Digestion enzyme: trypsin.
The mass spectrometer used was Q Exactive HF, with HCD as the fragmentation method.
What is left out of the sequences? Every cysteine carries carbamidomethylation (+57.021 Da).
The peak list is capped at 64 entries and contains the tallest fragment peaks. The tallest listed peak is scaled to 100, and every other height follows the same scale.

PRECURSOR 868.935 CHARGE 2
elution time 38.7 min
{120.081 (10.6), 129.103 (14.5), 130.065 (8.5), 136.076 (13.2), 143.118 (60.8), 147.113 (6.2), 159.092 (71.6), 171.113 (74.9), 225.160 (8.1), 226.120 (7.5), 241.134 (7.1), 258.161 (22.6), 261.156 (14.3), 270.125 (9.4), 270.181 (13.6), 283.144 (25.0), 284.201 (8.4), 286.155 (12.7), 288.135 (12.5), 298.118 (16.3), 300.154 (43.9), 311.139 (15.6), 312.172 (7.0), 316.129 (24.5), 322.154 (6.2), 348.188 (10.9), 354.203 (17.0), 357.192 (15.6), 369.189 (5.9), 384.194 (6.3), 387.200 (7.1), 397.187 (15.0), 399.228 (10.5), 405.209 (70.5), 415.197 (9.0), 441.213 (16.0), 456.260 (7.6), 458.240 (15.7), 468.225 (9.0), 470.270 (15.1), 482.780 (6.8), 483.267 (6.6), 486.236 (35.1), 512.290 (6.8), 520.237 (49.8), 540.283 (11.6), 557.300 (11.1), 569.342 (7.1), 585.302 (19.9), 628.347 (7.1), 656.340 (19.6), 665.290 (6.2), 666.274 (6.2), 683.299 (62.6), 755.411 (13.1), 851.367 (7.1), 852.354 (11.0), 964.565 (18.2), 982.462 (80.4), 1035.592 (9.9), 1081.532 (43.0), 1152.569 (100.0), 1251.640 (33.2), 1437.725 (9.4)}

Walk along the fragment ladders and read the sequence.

The precursor, m/z 868.935 with charge state 2+, has neutral mass 1735.855 Da.

y series from the C-terminal end, starting value H2O + H+ (19.018):
y1 147.113: +128.095 = K
y2 261.156: +114.043 = N
y3 348.188: +87.032 = S
y4 405.209: +57.021 = G
y5 520.237: +115.028 = D
y6 683.299: +163.062 = Y
y8 982.462: +299.163 = a gap (could be L/I + W, in either order)
y9 1081.532: +99.070 = V
y10 1152.569: +71.037 = A
y11 1251.640: +99.071 = V
y12 1437.725: +186.085 = W
The last y ion falls 299.14 short of MH+, which corresponds to residues not identified by this step

b ladder (N-terminus first), start = proton (1.007):
b2 171.113: +170.106 = a gap (could be A + V, or G + L/I, in either order)
b3 300.154: +129.041 = E
b4 486.236: +186.082 = W
b5 585.302: +99.066 = V
b6 656.340: +71.038 = A
b7 755.411: +99.071 = V

So far the sequence reads [170.106]EWVAV[299.163]YDGSNK, with masses in place of the unread parts.

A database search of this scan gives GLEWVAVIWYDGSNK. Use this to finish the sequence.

170.106 Da is GL, whose residues add up to 170.106.
299.163 Da is IW, whose residues add up to 299.163.
Peptide mass: 1735.857 Da (calculated).

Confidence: 0.99
Peak annotations: 129.103 [y1-H2O]; 136.076 [imm. Y]; 143.118 [a2]; 147.113 [y1]; 159.092 [imm. W]; 171.113 [b2]; 258.161 [internal-WV-CO]; 261.156 [y2]; 270.181 [internal-VAV]; 286.155 [internal-WV]; 288.135 [internal-EW-CO]; 298.118 [internal-EW-H2O]; 300.154 [b3]; 316.129 [internal-EW]; 348.188 [y3]; 357.192 [internal-WVA]; 387.200 [y4-H2O]; 397.187 [internal-EWV-H2O]; 405.209 [y4]; 415.197 [internal-EWV]; 456.260 [internal-WVAV]; 458.240 [a4]; 468.225 [b4-H2O]; 486.236 [b4]; 520.237 [y5]; 585.302 [b5]; 628.347 [a6]; 656.340 [b6]; 665.290 [y6-H2O]; 666.274 [y6-NH3]; 683.299 [y6]; 755.411 [b7]; 851.367 [y7-H2O]; 852.354 [y7-NH3]; 982.462 [y8]; 1081.532 [y9]; 1152.569 [y10]; 1251.640 [y11]; 1437.725 [y12]